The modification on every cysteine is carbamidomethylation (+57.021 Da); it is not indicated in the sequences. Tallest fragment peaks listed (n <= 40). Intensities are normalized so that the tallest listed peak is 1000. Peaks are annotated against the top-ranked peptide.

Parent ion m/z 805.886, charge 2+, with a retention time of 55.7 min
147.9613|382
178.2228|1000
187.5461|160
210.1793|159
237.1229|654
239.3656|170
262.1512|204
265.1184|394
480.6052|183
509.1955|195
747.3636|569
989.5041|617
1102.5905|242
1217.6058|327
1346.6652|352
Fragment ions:
  237.1229 a2
  262.1512 y2
  265.1184 b2
  509.1955 b4
  747.3636 y6
  989.5041 y7
  1102.5905 y8
  1217.6058 y9
  1346.6652 y10
Plausible peptides:
#1 TYEDIK(gg)ENLESR	very high
Modifications: a diglycine remnant of ubiquitin on K6
Taxon: Homo sapiens
Measured neutral mass: 1609.757 Da

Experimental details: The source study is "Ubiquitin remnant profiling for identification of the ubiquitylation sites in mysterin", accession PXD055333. In terms of species, the sample is from Homo sapiens. Recorded for this sample: strain: HEK293T; material: cells; genotype: mysterin RZ finger mutant (H4509A) overexpression; extract: K-ε-GG ubiquitin remnant peptide enrichment. Protease for the digest: trypsin. Instrument: Orbitrap Fusion Lumos; fragmentation: HCD.